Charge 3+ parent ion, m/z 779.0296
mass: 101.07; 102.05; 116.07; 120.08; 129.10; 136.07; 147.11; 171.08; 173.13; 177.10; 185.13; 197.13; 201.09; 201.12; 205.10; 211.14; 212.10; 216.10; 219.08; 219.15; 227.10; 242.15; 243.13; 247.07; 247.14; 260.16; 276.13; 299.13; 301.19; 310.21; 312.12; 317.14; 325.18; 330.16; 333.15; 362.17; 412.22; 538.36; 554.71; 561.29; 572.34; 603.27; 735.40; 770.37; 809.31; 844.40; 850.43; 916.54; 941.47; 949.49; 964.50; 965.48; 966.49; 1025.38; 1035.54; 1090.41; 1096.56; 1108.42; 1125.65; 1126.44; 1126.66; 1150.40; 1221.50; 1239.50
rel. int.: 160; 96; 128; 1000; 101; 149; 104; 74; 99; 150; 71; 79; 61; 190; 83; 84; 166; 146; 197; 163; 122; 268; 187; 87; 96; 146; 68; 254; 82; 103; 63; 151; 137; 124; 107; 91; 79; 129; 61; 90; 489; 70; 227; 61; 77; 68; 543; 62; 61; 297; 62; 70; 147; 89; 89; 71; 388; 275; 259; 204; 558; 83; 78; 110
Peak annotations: 147.11 [y_1]; 572.34 [y_5]; 735.40 [y_6]; 850.43 [y_7]; 949.49 [y_8]; 1096.56 [y_9]; 247.07 [b_2]; 809.31 [b_7]; 1025.38 [b_9]; 1239.50 [b_11]; 129.10 [y_1-H2O]; 116.07 [y_2-NH3++]; 1108.42 [b_10-H2O]; 554.71 [b_10-H2O++]; 1221.50 [b_11-H2O]; 219.08 [a_2]; 212.10 [int. PN]; 219.15 [int. FV-CO]; 247.14 [int. FV]; 325.18 [int. PNI]; 362.17 [int. FVD]; 102.05 [immonium E]; 120.08 [immonium F]; 136.07 [immonium Y]
Sequence: DMFDKGDSETIFVDYPNITK 0.99
Molecular formula: C104H155N23O36S
Intensity explained: 51%
Bond coverage: 9 of 19
Protein: Pyruvate kinase (LOC116300021, A0A6P8I9C5)
Location: 145-164
Precursor neutral mass: 2334.067 Da

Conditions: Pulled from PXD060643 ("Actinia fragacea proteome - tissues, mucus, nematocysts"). Biological source: Actinia fragacea. The sample: extract: SDT buffer protein extract, trypsin digest. enzyme=trypsin. The mass spectrometer used for acquisition was Q Exactive HF.